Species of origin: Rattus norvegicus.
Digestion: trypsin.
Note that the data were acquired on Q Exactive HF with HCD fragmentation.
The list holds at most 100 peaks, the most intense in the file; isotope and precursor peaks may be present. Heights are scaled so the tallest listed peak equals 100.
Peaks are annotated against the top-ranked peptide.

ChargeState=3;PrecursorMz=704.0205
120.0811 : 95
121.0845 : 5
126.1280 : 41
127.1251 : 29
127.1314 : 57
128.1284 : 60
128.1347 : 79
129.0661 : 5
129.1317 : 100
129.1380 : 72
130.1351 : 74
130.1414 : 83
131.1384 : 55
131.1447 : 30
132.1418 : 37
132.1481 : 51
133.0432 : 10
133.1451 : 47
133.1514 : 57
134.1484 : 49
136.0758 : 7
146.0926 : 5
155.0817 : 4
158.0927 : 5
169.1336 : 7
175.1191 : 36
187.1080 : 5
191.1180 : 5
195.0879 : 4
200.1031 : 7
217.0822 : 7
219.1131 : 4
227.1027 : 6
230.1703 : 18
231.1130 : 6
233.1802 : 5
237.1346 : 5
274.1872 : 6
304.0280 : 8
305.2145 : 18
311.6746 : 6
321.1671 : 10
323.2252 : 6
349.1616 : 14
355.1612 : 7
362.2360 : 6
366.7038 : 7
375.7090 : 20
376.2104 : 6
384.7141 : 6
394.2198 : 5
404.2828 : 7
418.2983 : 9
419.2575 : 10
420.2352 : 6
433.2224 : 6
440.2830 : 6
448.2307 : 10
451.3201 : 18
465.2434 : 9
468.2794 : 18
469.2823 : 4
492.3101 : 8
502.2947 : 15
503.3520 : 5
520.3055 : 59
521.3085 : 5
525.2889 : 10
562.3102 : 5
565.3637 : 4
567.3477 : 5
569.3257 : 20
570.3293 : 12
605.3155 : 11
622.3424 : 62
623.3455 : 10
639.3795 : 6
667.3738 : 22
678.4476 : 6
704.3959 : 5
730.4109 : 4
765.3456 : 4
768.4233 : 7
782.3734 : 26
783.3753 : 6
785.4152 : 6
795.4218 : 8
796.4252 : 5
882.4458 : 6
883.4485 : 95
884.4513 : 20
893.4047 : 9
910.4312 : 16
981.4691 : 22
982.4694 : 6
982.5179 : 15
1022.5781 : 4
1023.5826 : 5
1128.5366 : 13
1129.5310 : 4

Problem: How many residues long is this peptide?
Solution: Length: 17 residues.

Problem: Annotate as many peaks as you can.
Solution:
175.12,y1 +R
274.19,y2 +V
525.29,y5 +GGH
622.34,y6 +P
311.67,y6(2+)
782.37,y7 +C(+57.02)
910.43,y8 +Q
981.47,y9 +A
1128.54,y10 +F
362.24,b1 +(+304.21)-G
419.26,b2 +G
520.31,b3 +T
667.37,b4 +F
768.42,b5 +T
883.45,b6 +D
982.52,b7 +V
158.09,y1-17
394.22,y3-17
605.32,y6-17
765.35,y7-17
893.40,y8-17
502.29,b3-18
492.31,a3
639.38,a4
155.08,int PG
191.12,int FA-28
195.09,int GH
200.10,int AQ
217.08,int TD
219.11,int FA
237.13,int HV
349.16,int PGGH
448.23,int PGGHV
120.08,Imm-F
133.04,Imm-C(cam)
305.21,intact tag
126.13,tag reporter
127.13,tag reporter
127.13,tag reporter
128.13,tag reporter
128.13,tag reporter
129.13,tag reporter
129.14,tag reporter
130.14,tag reporter
130.14,tag reporter
131.14,tag reporter
131.14,tag reporter
132.14,tag reporter
132.15,tag reporter
133.15,tag reporter
133.15,tag reporter
134.15,tag reporter
121.08,Imm-F isotope
521.31,b3 isotope
623.35,y6 isotope
783.38,y7 isotope
884.45,b6 isotope
982.47,y9 isotope
1129.53,y10 isotope

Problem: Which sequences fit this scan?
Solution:
1. (+304.21)-GGTFTDVFAQC(+57.02)PGGHVR | confident

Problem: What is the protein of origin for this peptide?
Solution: 5-oxoprolinase (Oplah, P97608), residues 15 to 31.

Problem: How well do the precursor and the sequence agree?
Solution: Against the calculated m/z of 704.0202, the error is +0.5 ppm.

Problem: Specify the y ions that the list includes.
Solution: y1, y2, y5, y6, y7, y8, y9 and y10.